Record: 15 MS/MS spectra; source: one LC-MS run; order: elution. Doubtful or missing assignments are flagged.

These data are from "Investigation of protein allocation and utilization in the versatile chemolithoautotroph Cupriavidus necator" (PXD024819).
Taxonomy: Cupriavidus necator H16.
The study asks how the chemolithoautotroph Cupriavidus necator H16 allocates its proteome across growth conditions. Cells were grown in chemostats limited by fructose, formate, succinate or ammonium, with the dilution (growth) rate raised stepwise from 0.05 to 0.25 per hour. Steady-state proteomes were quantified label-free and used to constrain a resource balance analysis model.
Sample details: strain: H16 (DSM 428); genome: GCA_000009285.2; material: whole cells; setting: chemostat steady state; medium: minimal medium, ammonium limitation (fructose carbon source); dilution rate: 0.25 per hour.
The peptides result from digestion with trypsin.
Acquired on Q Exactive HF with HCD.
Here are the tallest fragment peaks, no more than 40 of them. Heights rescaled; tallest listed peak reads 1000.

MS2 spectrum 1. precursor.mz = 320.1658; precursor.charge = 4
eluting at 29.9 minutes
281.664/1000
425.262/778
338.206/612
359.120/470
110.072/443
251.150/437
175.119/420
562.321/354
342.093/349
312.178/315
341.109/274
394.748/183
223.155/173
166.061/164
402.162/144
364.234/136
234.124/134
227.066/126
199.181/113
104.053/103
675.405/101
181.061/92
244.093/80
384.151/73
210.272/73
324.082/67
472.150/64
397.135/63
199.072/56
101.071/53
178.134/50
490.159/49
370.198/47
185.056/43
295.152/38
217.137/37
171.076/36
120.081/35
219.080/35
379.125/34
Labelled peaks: y1 +R = 175.119, y2 +H = 312.178, y3 +L = 425.262, y4 +H = 562.321, y4(2+) = 281.664, y5 +L = 675.405, y5(2+) = 338.206, y6(2+) +I = 394.748, b2 +QN[Deamidated] = 244.093, b3 +D = 359.120, b4 +M = 490.159, y2-17 = 295.152, b2-17 = 227.066, b3-18 = 341.109, b3-17 = 342.093, b4-18 = 472.150, a1 = 101.071, int(LH-28) = 223.155, int(LH) = 251.150, int(ILH) = 364.234, M immonium = 104.053, H immonium = 110.072
Candidates: {"QN[Deamidated]DMILHLHR": 0.98}
Mods: deamidation on N2; Chemical formula: C54H88N18O16S; Cleavages seen: 8 of 9; Neutral mass: 1276.634 Da

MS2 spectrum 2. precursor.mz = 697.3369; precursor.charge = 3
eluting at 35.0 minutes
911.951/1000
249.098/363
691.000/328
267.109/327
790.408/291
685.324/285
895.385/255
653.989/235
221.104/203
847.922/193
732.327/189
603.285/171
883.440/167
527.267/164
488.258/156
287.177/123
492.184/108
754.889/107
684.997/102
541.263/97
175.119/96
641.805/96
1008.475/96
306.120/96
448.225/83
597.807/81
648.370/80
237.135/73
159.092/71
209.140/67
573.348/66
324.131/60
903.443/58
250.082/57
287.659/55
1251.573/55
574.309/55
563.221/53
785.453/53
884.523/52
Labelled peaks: y1 +R = 175.119, y4 +LRE = 573.348, y4(2+) = 287.177, y10(2+) = 641.805, y12(2+) +LI = 754.889, y13(2+) +A = 790.408, y14(2+) +D = 847.922, y15(2+) +A = 883.440, y16(2+) +G = 911.951, y17(3+) +H = 653.989, b2 +EH = 267.109, b3 +G = 324.131, b2-18 = 249.098, b3-18 = 306.120, b5-18 = 492.184, b6-18 = 563.221, precursor-18(3+) = 691.000
Candidates: {"EHGADALINYSTEDLRER as its M+1 isotope": 0.90}
Mods: none; Chemical formula: C87H137N27O33; Cleavages seen: 9 of 17; Neutral mass: 2088.989 Da (M+1 peak)

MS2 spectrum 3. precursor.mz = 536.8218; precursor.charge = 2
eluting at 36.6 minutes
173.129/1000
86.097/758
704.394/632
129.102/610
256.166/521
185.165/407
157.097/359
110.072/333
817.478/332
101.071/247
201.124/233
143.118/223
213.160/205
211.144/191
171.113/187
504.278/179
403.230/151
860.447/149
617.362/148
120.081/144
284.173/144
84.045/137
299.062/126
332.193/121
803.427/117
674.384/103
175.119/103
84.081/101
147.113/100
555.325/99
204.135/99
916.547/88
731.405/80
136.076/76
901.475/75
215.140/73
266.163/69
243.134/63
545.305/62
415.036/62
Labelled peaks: y1 +K = 147.113, y2 +G = 204.135, y3 +Q = 332.193, y4 +A = 403.230, y5 +T = 504.278, y6 +L = 617.362, y7 +S = 704.394, y8 +L = 817.478, y9 +V = 916.547, b2 +GV = 157.097, b3 +V = 256.166, a2 = 129.102, int(LS-28) = 173.129, int(VL-28) = 185.165, int(LS) = 201.124, int(VL) = 213.160, int(LT) = 215.140, Q-17 immonium = 84.045, K-17 immonium = 84.081, L/I immonium = 86.097, Q immonium = 101.071
Candidates: {"GVVLSLTAQGK": 0.99}
Mods: none; Chemical formula: C47H85N13O15; Cleavages seen: 9 of 10; Neutral mass: 1071.629 Da

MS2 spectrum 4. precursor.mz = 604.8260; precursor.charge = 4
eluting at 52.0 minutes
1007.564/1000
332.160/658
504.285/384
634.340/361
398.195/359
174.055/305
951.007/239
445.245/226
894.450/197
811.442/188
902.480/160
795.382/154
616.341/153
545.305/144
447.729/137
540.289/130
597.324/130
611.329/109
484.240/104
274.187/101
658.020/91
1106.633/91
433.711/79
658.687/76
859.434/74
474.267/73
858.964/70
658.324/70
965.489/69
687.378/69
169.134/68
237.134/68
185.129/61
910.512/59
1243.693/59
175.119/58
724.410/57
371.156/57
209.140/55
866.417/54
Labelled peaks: y1 +R = 175.119, y2 +V = 274.187, y4 +HE = 540.289, y5 +A = 611.329, y6 +L = 724.410, y7 +S = 811.442, y8 +V = 910.512, y9 +P = 1007.564, y9(2+) = 504.285, y10 +V = 1106.633, y11 +H = 1243.693, y15(2+) = 858.964, y16(2+) +S = 902.480, y17(2+) +P = 951.007, y17(3+) = 634.340, y18(3+) +A = 658.020, b2 +LW[Dioxidation] = 332.160, b3 +L = 445.245, y10-17(2+) = 545.305, int(LA) = 185.129, int(HV-28) = 209.140, int(HV) = 237.134, int(PSC[Carbamidomethyl]SLL) = 658.324
Candidates: {"LW[Dioxidation]LAPSC[Carbamidomethyl]SLLHVPVSLAHEVR": 0.90}
Mods: dioxidation on W2 and carbamidomethylation on C7; Chemical formula: C109H174N30O30S; Cleavages seen: 15 of 20; Neutral mass: 2415.275 Da

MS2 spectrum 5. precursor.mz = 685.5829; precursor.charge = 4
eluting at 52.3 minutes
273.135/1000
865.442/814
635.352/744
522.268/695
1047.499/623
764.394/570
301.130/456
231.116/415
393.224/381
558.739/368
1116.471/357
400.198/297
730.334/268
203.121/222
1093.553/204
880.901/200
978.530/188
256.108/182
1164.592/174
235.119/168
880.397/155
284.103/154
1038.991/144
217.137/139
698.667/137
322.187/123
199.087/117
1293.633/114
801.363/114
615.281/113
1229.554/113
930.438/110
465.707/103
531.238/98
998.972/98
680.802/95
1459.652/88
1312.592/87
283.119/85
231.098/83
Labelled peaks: y2 +FR = 322.187, y3 +A = 393.224, y4 +E = 522.268, y5 +L = 635.352, y6 +E = 764.394, y7 +T = 865.442, y8 +I = 978.530, y9 +D = 1093.553, y10 +A = 1164.592, y11 +E = 1293.633, y15(2+) = 880.901, y16(2+) +V = 930.438, y17(2+) +H = 998.972, y18(2+) +P = 1047.499, y18(3+) = 698.667, b2 +NW = 301.130, b3 +V = 400.198, b4 +M = 531.238, b15(2+) = 880.397, y18-17(2+) = 1038.991, b2-18 = 283.119, b2-17 = 284.103, a2 = 273.135, int(VM-28) = 203.121, int(TE) = 231.098, int(VM) = 231.116, int(PH) = 235.119
Candidates: {"NWVMIPHVTNHDEADITELEAFR as its M+2 isotope": 0.99}
Mods: none; Chemical formula: C121H181N33O38S; Cleavages seen: 17 of 22; Neutral mass: 2738.302 Da (M+2 peak)

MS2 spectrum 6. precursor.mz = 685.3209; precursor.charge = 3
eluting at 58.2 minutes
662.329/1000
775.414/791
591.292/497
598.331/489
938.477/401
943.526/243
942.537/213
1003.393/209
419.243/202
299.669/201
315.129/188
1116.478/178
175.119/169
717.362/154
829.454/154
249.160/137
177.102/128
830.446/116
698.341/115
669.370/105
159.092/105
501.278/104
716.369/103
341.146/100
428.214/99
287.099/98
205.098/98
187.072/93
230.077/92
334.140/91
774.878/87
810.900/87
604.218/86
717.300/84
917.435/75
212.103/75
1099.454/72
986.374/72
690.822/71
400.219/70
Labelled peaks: y1 +R = 175.119, y3 +ML = 419.243, y5 +GD = 591.292, y6 +A = 662.329, y7 +I = 775.414, y8 +Y = 938.477, b4 = 604.218, b5 +L = 717.300, b8 +GN[Deamidated]N = 1003.393, b9 +L = 1116.478, y13-17(2+) = 717.362, b8-17 = 986.374, b9-17 = 1099.454, int(N[Deamidated]N) = 230.077, int(GN[Deamidated]N) = 287.099, W immonium = 159.092
Candidates: {"WQC[Carbamidomethyl]ELGN[Deamidated]NLYIAGDMLR": 0.55, "WQC[Carbamidomethyl]ELGNN[Deamidated]LYIAGDMLR": 0.40}
These differ only in where the modification sits.
Neutral mass: 2052.941 Da

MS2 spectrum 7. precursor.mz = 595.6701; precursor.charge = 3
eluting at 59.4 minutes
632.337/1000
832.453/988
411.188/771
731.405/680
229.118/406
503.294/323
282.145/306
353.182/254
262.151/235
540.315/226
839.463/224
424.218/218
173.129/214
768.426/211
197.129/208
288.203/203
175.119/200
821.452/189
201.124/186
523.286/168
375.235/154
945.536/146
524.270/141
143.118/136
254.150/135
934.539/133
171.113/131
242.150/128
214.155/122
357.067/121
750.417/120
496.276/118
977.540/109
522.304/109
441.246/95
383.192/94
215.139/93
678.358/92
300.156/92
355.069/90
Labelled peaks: y1 +R = 175.119, y2 +S = 262.151, y3 +L = 375.235, y4 +Q = 503.294, y5 +E = 632.337, y6 +V = 731.405, y7 +T = 832.453, y8 +L = 945.536, b2 +QL = 242.150, b4 +QA = 441.246, b5 +V = 540.315, b7 +LD = 768.426, b8 +A = 839.463, b3-17 = 353.182, b4-17 = 424.218, b5-18 = 522.304, b5-17 = 523.286, b7-18 = 750.417, b8-18 = 821.452, b9-18 = 934.539, a2 = 214.155, int(AV-28) = 143.118, int(AV) = 171.113, int(TV-28) = 173.129, int(LT-18) = 197.129, int(TV) = 201.124, int(LT) = 215.139, int(LD) = 229.118, int(LDA) = 300.156
Candidates: {"QLQAVLDALTVEQLSR as its M+1 isotope": 0.99}
Mods: none; Chemical formula: C77H134N22O26; Cleavages seen: 12 of 15; Neutral mass: 1783.988 Da (M+1 peak)

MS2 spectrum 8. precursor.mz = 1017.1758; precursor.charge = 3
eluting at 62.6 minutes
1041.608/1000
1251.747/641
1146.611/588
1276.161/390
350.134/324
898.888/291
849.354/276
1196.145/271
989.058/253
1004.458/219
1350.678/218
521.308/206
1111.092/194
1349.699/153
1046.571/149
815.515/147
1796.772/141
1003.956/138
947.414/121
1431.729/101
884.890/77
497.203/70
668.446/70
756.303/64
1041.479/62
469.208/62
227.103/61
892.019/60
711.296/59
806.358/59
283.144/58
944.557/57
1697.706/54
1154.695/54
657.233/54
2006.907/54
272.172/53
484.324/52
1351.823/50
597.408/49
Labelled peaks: y2 +PR = 272.172, y4 +VL = 484.324, y5 +L = 597.408, y6 +A = 668.446, y7 +F = 815.515, y8 +E = 944.557, y9 +P = 1041.608, y9(2+) = 521.308, y10 +I = 1154.695, y11 +P = 1251.747, y15(2+) = 892.019, y17(2+) +GH = 989.058, y18(2+) +D = 1046.571, y19(2+) +E = 1111.092, y20(2+) +A = 1146.611, y21(2+) +V = 1196.145, y22(2+) +C[Carbamidomethyl] = 1276.161, y23(2+) +F = 1349.699, b3 +GEY = 350.134, b4 +F = 497.203, b5 +C[Carbamidomethyl] = 657.233, b6 +V = 756.303, b12(2+) = 711.296, b14 +FE = 1697.706, b14(2+) = 849.354, b15 +V = 1796.772, b15(2+) = 898.888, b16(2+) +P = 947.414, b17 +I = 2006.907, b17(2+) = 1003.956, a4 = 469.208, int(PE) = 227.103, b17(2+) 13C = 1004.458
Candidates: {"GEYFC[Carbamidomethyl]VAEDGHRFEVPIPEFALVLPR as its M+2 isotope": 0.99}
Mods: carbamidomethylation on C5; Chemical formula: C141H207N35O39S; Cleavages seen: 19 of 25; Neutral mass: 3048.506 Da (M+2 peak)

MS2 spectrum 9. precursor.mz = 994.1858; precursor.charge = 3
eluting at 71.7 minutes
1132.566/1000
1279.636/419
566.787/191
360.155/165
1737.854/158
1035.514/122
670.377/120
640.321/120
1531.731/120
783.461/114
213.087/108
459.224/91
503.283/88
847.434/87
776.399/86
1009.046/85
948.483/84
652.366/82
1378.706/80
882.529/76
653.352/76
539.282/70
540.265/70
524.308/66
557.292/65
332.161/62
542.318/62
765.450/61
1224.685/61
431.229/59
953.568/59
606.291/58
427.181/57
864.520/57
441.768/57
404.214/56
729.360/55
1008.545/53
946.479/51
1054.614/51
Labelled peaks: y3 +QEK = 404.214, y4 +V = 503.283, y6 +C[Carbamidomethyl]I = 776.399, y7 +A = 847.434, y8 +T = 948.483, y9 +S = 1035.514, y10 +P = 1132.566, y10(2+) = 566.787, y11 +F = 1279.636, y11(2+) = 640.321, y12 +V = 1378.706, y15 +PDF = 1737.854, b5 = 557.292, b6 +I = 670.377, b7 +I = 783.461, b8 +V = 882.529, b9 +A = 953.568, b10 +T = 1054.614, b4-17 = 427.181, b5-18 = 539.282, b5-17 = 540.265, b6-18 = 652.366, b6-17 = 653.352, b7-18 = 765.450, b8-18 = 864.520, b12-18 = 1224.685, int(PD) = 213.087, int(FPS) = 332.161, int(PDF) = 360.155, int(VFPS) = 431.229, int(PDFV) = 459.224, int(PDFVF) = 606.291
Candidates: {"QSIDLIIVATSTPDFVFPSTAC[Carbamidomethyl]IVQEK as its M+1 isotope": 0.99}
Mods: carbamidomethylation on C22; Chemical formula: C134H215N31O43S; Cleavages seen: 16 of 26; Neutral mass: 2979.536 Da (M+1 peak)

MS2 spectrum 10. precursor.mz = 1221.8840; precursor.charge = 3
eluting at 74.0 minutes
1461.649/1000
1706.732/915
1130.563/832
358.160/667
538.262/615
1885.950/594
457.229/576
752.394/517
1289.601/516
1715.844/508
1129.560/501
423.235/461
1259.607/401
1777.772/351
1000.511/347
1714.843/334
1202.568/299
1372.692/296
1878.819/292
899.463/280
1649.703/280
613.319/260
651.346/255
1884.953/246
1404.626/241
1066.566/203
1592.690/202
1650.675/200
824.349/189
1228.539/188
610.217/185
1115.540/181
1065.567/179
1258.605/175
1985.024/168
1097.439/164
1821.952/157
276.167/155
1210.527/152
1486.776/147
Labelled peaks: y2 +TR = 276.167, y3 +F = 423.235, y4 +D = 538.262, y5 +L = 651.346, y6 +T = 752.394, y7 +F = 899.463, y8 +T = 1000.511, y9 +D = 1115.540, y10 +S = 1202.568, y11 +S = 1289.601, y12 +D = 1404.626, y13 +G = 1461.649, y14 +M = 1592.690, y15 +G = 1649.703, y16 +G = 1706.732, y17 +A = 1777.772, y18 +T = 1878.819, b11 = 1228.539, b5-18 = 610.217, b7-18 = 824.349, b10-18 = 1097.439, b11-18 = 1210.527
Candidates: {"SEM[Oxidation]TYTLSDAIVESIQTAGGMGDSSDTFTLDFTR as its M+1 isotope": 0.99}
Mods: oxidation on M3; Chemical formula: C154H240N38O61S2; Cleavages seen: 18 of 33; Neutral mass: 3662.630 Da (M+1 peak)

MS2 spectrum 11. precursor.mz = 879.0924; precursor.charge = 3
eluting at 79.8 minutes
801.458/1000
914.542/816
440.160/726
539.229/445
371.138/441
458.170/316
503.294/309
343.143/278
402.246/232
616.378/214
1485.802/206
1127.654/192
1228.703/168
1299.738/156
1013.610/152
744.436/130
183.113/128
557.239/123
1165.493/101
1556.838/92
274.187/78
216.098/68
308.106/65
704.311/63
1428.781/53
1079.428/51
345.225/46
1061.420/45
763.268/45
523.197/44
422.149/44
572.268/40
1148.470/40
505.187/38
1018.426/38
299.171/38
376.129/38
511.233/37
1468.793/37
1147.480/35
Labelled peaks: y2 +VR = 274.187, y3 +A = 345.225, y4 +G = 402.246, y5 +T = 503.294, y6 +L = 616.378, y7 +Q = 744.436, y8 +G = 801.458, y9 +L = 914.542, y10 +V = 1013.610, y11 +N = 1127.654, y12 +T = 1228.703, y13 +A = 1299.738, y14 +E = 1428.781, y15 +G = 1485.802, y16 +A = 1556.838, b4 = 371.138, b5 +S = 458.170, b6 +V = 557.239, b7 +F = 704.311, b10 +C[Carbamidomethyl]NT = 1079.428, b5-18 = 440.160, b6-18 = 539.229, b10-18 = 1061.420, a4 = 343.143, int(NT) = 216.098, int(LGQ) = 299.171, int(FC[Carbamidomethyl]) = 308.106, int(C[Carbamidomethyl]NT) = 376.129, int(FC[Carbamidomethyl]N) = 422.149, int(FC[Carbamidomethyl]NT) = 523.197
Candidates: {"C[Pyro-carbamidomethyl]GGLSVFC[Carbamidomethyl]NTAGEATNVLGQLTGAVR": 0.70}
Neutral mass: 2634.255 Da

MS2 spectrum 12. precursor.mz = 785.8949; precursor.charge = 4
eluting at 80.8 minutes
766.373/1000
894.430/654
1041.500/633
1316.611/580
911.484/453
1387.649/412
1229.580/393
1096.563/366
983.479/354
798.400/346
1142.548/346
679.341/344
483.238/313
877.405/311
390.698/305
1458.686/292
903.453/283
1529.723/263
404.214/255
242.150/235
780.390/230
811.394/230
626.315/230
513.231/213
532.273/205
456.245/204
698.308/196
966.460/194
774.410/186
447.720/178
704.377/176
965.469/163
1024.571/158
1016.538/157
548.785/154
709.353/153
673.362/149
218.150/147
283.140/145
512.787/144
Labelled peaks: y2 +AK = 218.150, y4 +DA = 404.214, y5 +Q = 532.273, y6 +F = 679.341, y7 +S = 766.373, y8 +Q = 894.430, y8(2+) = 447.720, y9 +F = 1041.500, y10 +T = 1142.548, y11 +S = 1229.580, y12 +S = 1316.611, y13 +A = 1387.649, y14 +A = 1458.686, y15 +A = 1529.723, b3 +NAP = 283.140, b8 = 698.308, b9 +I = 811.394, b11 +TA = 983.479, b12 +L = 1096.563, y8-17 = 877.405, b11-18 = 965.469, b11-17 = 966.460, int(LQ) = 242.150, int(PAGSEA) = 513.231
Candidates: {"NAPAGSEAITALLQSSVAAASSTFQSFQDAAK as its M+1 isotope": 0.99}
Mods: none; Chemical formula: C135H215N37O49; Cleavages seen: 18 of 31; Neutral mass: 3139.550 Da (M+1 peak)

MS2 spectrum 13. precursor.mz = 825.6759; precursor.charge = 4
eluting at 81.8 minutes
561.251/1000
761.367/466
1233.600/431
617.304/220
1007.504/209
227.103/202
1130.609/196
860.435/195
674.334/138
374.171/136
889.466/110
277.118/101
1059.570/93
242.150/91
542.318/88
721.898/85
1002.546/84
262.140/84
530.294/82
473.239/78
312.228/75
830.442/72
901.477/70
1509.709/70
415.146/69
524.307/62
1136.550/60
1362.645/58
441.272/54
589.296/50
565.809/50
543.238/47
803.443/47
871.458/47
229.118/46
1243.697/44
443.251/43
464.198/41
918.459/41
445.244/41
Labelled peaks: y2 +DK = 262.140, y4 +SD = 464.198, y5 +P = 561.251, y6 +I = 674.334, y7 +S = 761.367, y8 +V = 860.435, y9 +F = 1007.504, y10 +E = 1136.550, y11 +P = 1233.600, y11(2+) = 617.304, y12 +E = 1362.645, y13 +F = 1509.709, b3 +VLV = 312.228, b4 +E = 441.272, b5 +T = 542.318, b8 +PSY = 889.466, b9 +L = 1002.546, b10 +G = 1059.570, b11 +A = 1130.609, b12 +L = 1243.697, y5-18 = 543.238, b5-18 = 524.307, b8-18 = 871.458, int(EP) = 227.103, int(VE) = 229.118, int(LQ) = 242.150, int(FE) = 277.118, int(FEP) = 374.171, int(PSDD) = 415.146, int(LVET) = 443.251, int(PEFV) = 473.239, int(PSYLGA) = 589.296
Candidates: {"VLVETPSYLGALQAFSLFEPEFVSIPSDDK as its M+1 isotope": 0.99}
Mods: none; Chemical formula: C154H232N32O48; Cleavages seen: 19 of 29; Neutral mass: 3298.674 Da (M+1 peak)

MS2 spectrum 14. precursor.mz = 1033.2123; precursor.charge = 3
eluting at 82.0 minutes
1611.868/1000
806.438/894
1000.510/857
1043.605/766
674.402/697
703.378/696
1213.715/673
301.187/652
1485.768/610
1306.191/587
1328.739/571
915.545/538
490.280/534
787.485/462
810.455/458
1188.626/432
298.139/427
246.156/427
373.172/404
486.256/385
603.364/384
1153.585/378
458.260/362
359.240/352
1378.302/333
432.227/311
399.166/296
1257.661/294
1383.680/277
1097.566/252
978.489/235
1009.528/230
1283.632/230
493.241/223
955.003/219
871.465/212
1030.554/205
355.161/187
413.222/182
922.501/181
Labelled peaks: y2 +AR = 246.156, y3 +I = 359.240, y4 +M = 490.280, y5 +L = 603.364, y6 +A = 674.402, y7 +L = 787.485, y8 +Q = 915.545, y9 +Q = 1043.605, y11 +GL = 1213.715, y12 +D = 1328.739, y14 +PW = 1611.868, y14(2+) = 806.438, y17(2+) +PAE = 955.003, y24(2+) = 1257.661, y25(2+) +P = 1306.191, b4 = 373.172, b5 +L = 486.256, b11 = 978.489, b13 +PL = 1188.626, b16 +PAE = 1485.768, b4-18 = 355.161, a5 = 458.260, int(PAE) = 298.139, int(PWD) = 399.166, int(PPPGGS) = 493.241
Candidates: {"GLSDLPPPGGSPLPAEPWDGLQQLALMIAR as its M+1 isotope": 0.99}
Mods: none; Chemical formula: C140H222N36O41S; Cleavages seen: 16 of 29; Neutral mass: 3096.615 Da (M+1 peak)

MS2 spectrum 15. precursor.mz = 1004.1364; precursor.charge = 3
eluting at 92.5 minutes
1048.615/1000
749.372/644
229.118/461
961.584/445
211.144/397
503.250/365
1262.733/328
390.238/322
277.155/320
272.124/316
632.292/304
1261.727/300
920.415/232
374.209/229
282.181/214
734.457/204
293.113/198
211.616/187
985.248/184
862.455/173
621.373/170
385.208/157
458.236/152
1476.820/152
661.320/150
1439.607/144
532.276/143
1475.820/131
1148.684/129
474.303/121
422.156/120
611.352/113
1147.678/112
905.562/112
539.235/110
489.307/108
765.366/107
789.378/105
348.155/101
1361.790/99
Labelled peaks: y4 = 539.235, y6 +PL = 749.372, y7 +L = 862.455, b3 +AAE = 272.124, b4 +I = 385.208, b5 +F = 532.276, b6 +E = 661.320, b7 +Q = 789.378, b8 +M = 920.415, b13 = 1439.607, y2-18 = 229.118, int(FAE) = 348.155, int(PLY) = 374.209, int(YEE) = 422.156, int(PLYE) = 503.250, int(PLYEE) = 632.292
Candidates: {"AAEIFEQMSTSEDFAEFLTLPLYEEV as its M+1 isotope": 0.90}
Mods: none; Chemical formula: C137H201N27O47S; Cleavages seen: 10 of 25; Neutral mass: 3009.387 Da (M+1 peak)